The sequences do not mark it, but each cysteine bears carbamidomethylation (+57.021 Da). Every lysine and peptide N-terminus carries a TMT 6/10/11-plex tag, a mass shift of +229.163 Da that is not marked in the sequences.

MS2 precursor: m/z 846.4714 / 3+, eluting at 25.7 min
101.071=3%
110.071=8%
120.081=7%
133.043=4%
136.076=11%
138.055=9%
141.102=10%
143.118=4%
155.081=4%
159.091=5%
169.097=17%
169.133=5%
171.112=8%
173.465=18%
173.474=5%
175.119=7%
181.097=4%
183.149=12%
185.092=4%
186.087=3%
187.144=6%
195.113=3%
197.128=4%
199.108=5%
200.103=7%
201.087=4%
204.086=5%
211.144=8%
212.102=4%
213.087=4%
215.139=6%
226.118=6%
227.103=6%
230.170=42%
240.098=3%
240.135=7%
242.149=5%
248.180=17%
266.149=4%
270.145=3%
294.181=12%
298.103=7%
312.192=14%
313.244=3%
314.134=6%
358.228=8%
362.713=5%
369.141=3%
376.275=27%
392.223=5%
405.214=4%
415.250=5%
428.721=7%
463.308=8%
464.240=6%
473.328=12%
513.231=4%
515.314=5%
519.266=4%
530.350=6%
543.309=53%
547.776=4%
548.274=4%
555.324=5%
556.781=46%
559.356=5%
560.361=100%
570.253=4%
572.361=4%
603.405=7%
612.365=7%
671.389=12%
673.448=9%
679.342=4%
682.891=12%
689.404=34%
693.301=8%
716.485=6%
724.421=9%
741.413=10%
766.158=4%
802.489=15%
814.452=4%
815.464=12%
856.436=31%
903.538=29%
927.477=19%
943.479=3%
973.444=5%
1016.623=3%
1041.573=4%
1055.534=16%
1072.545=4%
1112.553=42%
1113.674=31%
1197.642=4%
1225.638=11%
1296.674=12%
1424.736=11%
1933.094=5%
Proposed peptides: {"QGQPTDAQGIAQPITIEPSK": "99%"}
Mass error: +0.8 ppm | Bonds covered: 18 of 19 | Protein: Serine-threonine kinase receptor-associated protein (CTHT_0004040, G0RZS7) | Observed mass: 2536.392 Da | Order not shown by the fragments: P4-T5
Fragment assignments: 101.071 [Q immonium], 143.118 [GI-CO internal], 171.112 [GI internal], 181.097 [PT-H2O internal], 183.149 [PI-CO internal], 185.092 [PS internal], 186.087 [GQ internal], 187.144 [IT-CO internal], 197.128 [IT-H2O internal], 199.108 [PT internal], 200.103 [AQ internal], 211.144 [PI internal], 215.139 [IT internal], 226.118 [QP internal], 227.103 [EP internal], 230.170 [cleaved tag], 242.149 [GIA internal], 294.181 [PIT-H2O internal], 312.192 [PIT internal], 314.134 [PTD internal], 358.228 [b1], 376.275 [y1], 415.250 [b2], 463.308 [y2], 513.231 [PTDAQ internal], 515.314 [a3], 543.309 [b3], 560.361 [y3], 570.253 [PTDAQG internal], 612.365 [y9-H2O²⁺], 671.389 [y4-H2O], 689.404 [y4], 741.413 [b5], 802.489 [y5], 856.436 [b6], 903.538 [y6], 927.477 [b7], 1016.623 [y7], 1055.534 [b8], 1112.553 [b9], 1113.674 [y8], 1197.642 [a10], 1225.638 [b10], 1296.674 [b11], 1424.736 [b12]

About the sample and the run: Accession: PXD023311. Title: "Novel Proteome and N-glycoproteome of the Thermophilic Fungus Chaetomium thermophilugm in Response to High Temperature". The sample analysed here came from Thermochaetoides thermophila. Experimental condition: strain: CGMCC 3.17990; material: mycelium; medium: CCM medium; time: 3 days growth; temperature: 30, 50 and 55 °C mixed in one TMT set; fraction: 2. Peptides were generated by digestion with trypsin. The spectra come from Q Exactive Plus, and fragmentation was by HCD.